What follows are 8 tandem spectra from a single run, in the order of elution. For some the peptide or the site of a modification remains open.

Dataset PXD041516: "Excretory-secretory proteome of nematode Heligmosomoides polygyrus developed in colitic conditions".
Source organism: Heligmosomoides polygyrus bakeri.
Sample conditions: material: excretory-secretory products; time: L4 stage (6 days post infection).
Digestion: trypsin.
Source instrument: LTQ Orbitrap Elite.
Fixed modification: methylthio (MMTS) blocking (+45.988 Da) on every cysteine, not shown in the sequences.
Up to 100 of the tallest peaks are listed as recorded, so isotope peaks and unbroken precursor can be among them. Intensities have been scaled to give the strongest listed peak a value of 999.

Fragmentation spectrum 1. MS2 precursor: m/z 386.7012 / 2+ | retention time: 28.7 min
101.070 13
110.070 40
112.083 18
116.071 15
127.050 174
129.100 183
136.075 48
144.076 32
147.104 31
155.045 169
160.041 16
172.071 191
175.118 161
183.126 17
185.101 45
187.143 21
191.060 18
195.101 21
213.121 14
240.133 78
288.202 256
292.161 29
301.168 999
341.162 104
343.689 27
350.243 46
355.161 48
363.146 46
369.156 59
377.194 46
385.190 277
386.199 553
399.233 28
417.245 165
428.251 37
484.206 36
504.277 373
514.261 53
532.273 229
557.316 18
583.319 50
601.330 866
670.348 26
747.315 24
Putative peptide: GNPSEIR [90%]
Elemental formula: C31H53N11O12
Monoisotopic mass: 771.3875 Da
Mass error: +0.4 ppm
Cleavages seen: 5 of 6
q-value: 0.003
Source protein: FAS1 domain-containing protein (HPBE_LOCUS697, A0A183F3F4)
Organism: Heligmosomoides polygyrus
Neutral mass: 771.388 Da
Marked peaks:
* 144.076 = a2
* 155.045 = b2-NH3
* 172.071 = b2
* 175.118 = y1
* 288.202 = y2
* 292.161 = y5-H2O^2+
* 301.168 = y5^2+
* 399.233 = y3-H2O
* 417.245 = y3
* 504.277 = y4
* 583.319 = y5-H2O
* 601.330 = y5

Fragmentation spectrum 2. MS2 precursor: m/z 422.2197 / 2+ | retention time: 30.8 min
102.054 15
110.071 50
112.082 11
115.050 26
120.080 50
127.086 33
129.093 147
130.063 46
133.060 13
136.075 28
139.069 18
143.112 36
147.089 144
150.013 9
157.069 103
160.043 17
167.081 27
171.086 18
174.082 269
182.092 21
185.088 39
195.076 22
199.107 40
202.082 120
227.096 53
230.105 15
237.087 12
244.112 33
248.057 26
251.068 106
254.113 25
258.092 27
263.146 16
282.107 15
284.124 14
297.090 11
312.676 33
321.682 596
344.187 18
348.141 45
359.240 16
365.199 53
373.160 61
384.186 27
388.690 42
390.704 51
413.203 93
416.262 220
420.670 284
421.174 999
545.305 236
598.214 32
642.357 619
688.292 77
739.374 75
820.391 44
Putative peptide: NSPEGIAR [90%]
Elemental formula: C34H58N12O13
Monoisotopic mass: 842.4246 Da
Mass error: +0.3 ppm
Cleavages seen: 5 of 7
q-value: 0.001
Source protein: Uncharacterized protein (HPBE_LOCUS13054, A0A3P8AD34)
Organism: Heligmosomoides polygyrus
Neutral mass: 842.425 Da
Marked peaks:
* 102.054 = imm(E)
* 202.082 = b2
* 282.107 = b3-NH3
* 284.124 = int(PEG)
* 312.676 = y6-H2O^2+
* 321.682 = y6^2+
* 359.240 = y3
* 365.199 = y7^2+
* 416.262 = y4
* 545.305 = y5
* 642.357 = y6

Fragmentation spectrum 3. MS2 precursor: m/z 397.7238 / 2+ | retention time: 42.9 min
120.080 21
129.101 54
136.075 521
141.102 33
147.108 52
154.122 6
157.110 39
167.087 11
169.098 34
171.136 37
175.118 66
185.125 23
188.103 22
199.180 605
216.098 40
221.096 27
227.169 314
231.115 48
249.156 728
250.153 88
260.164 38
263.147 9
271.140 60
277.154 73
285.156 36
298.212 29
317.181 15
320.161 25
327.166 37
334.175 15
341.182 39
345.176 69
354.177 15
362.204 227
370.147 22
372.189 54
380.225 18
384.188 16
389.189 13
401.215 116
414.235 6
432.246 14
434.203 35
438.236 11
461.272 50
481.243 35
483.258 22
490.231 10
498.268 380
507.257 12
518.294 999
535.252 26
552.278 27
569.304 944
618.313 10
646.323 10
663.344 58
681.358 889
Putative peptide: IYGVNTK [60%]; anything else [40%]
Neutral mass: 793.433 Da
Marked peaks:
* 129.101 = y1-H2O
* 136.075 = imm(Y)
* 188.103 = int(NT-CO)
* 216.098 = int(NT)
* 271.140 = int(GVN)
* 277.154 = b2
* 320.161 = int(YGV)
* 334.175 = b3
* 341.182 = y6^2+
* 345.176 = y3-NH3
* 362.204 = y3
* 372.189 = int(GVNT)
* 434.203 = int(YGVN)
* 461.272 = y4
* 518.294 = y5
* 663.344 = y6-H2O
* 681.358 = y6

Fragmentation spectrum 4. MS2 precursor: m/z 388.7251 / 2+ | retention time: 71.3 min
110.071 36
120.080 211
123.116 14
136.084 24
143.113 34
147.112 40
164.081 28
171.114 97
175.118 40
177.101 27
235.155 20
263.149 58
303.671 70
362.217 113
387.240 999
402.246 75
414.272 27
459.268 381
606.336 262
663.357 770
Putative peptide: IGFGGGLR [95%]
Elemental formula: C35H57N11O9
Monoisotopic mass: 775.4341 Da
Mass error: +2.0 ppm
Cleavages seen: 5 of 7
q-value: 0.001
Source protein: Metalloendopeptidase (HPBE_LOCUS16642, A0A183G4Z8)
Organism: Heligmosomoides polygyrus
Neutral mass: 775.436 Da
Marked peaks:
* 120.080 = imm(F)
* 171.114 = b2
* 175.118 = y1
* 303.671 = y6^2+
* 402.246 = y4
* 459.268 = y5
* 606.336 = y6
* 663.357 = y7

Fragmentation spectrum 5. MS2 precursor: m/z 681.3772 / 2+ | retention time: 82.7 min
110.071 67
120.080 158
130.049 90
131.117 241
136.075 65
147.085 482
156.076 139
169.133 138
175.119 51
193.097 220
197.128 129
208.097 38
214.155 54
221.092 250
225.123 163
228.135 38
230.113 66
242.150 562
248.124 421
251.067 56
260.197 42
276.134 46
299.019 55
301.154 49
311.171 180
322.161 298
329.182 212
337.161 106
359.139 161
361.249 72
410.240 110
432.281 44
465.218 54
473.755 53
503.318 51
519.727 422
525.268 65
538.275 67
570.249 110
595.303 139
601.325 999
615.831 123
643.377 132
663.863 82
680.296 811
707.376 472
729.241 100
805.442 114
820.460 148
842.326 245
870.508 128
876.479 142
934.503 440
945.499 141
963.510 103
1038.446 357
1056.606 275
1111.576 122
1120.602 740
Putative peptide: LQSVNIGM(ox)AATLK [99%]
Elemental formula: C58H104N16O19S
Monoisotopic mass: 1360.7384 Da
Mass error: +1.0 ppm
Cleavages seen: 8 of 12
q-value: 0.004
Source protein: SCP domain-containing protein (HPBE_LOCUS19258, A0A183GB18)
Organism: Heligmosomoides polygyrus
Neutral mass: 1360.740 Da
Marked peaks:
* 214.155 = a2
* 225.123 = b2-NH3
* 242.150 = b2
* 260.197 = y2
* 311.171 = b3-H2O
* 329.182 = b3
* 410.240 = b4-H2O
* 432.281 = y4
* 503.318 = y5
* 525.268 = b5-NH3
* 615.831 = y12-H2O^2+
* 643.377 = y7-CH4SO
* 707.376 = y7
* 820.460 = y8
* 870.508 = y9-CH4SO
* 934.503 = y9
* 1056.606 = y11-CH4SO
* 1120.602 = y11

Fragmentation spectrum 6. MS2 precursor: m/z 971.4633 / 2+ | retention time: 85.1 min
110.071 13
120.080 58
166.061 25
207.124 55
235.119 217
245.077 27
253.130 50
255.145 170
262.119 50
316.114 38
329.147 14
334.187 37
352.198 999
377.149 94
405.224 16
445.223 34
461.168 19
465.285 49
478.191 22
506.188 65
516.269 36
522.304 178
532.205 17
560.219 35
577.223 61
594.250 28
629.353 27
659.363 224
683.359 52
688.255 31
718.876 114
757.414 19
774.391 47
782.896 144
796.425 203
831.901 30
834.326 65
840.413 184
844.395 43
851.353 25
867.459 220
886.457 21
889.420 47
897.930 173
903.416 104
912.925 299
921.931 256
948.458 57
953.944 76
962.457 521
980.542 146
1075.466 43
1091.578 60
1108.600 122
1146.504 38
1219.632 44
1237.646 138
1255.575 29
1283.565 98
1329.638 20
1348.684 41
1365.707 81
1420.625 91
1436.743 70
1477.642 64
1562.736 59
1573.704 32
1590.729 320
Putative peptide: not identified
Neutral mass: 1940.912 Da

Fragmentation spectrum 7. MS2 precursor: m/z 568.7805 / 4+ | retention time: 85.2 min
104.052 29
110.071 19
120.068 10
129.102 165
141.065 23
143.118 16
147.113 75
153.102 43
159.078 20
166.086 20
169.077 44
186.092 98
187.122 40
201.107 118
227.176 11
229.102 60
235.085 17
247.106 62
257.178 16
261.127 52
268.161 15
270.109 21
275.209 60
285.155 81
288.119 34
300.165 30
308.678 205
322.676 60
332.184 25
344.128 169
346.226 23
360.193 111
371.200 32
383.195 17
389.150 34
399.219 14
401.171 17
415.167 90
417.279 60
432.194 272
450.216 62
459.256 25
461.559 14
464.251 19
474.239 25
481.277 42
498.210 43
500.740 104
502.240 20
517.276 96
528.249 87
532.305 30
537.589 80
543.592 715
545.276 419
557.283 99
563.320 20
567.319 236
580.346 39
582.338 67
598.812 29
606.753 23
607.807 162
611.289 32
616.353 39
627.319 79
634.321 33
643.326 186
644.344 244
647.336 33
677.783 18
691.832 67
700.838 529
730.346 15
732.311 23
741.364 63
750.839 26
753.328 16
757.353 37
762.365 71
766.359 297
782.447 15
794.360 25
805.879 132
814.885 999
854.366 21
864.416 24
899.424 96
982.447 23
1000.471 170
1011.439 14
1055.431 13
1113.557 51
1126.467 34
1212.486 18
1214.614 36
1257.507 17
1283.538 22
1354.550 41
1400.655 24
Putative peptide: ANVM(ox)LVPMDATITHDDDAAKK [99%]
Elemental formula: C95H158N26O34S2
Monoisotopic mass: 2271.0875 Da
Mass error: +2.4 ppm
Cleavages seen: 17 of 20
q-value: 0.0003
Source protein: SCP domain-containing protein (HPBE_LOCUS2941, A0A183F9U8)
Organism: Heligmosomoides polygyrus
Neutral mass: 2271.093 Da
Marked peaks:
* 104.052 = imm(M)
* 110.071 = imm(H)
* 129.102 = y1-H2O
* 147.113 = y1
* 201.107 = int(PM-CO)
* 229.102 = int(PM)
* 261.127 = int(M(ox)L)
* 270.109 = int(DAT-H2O)
* 275.209 = y2
* 285.155 = b3
* 288.119 = int(DAT)
* 344.128 = int(PMD)
* 360.193 = int(VM(ox)L)
* 415.167 = b4-NH3
* 417.279 = y4
* 432.194 = b4
* 450.216 = y8^2+
* 474.239 = int(NVM(ox)L)
* 481.277 = b5-CH4SO
* 500.740 = y9^2+
* 528.249 = b5-NH3
* 532.305 = y5
* 543.592 = y15^3+
* 545.276 = b5
* 557.283 = y10^2+
* 580.346 = b6-CH4SO
* 607.807 = y11^2+
* 616.353 = a6
* 627.319 = b6-NH3
* 634.321 = y12-H2O^2+
* 643.326 = y12^2+
* 644.344 = b6
* 647.336 = y6
* 691.832 = y13-H2O^2+
* 700.838 = y13^2+
* 757.353 = y14-H2O^2+
* 762.365 = y7
* 766.359 = y14^2+
* 805.879 = y15-H2O^2+
* 814.885 = y15^2+
* 864.416 = y16^2+
* 899.424 = y8
* 1000.471 = y9
* 1113.557 = y10
* 1214.614 = y11

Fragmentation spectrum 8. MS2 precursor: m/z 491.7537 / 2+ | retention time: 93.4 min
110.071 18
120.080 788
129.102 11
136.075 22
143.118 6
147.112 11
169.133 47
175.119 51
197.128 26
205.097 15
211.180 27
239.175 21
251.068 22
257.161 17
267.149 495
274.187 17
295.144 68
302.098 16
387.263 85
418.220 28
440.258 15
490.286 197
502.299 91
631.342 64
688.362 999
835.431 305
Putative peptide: none found
Neutral mass: 981.493 Da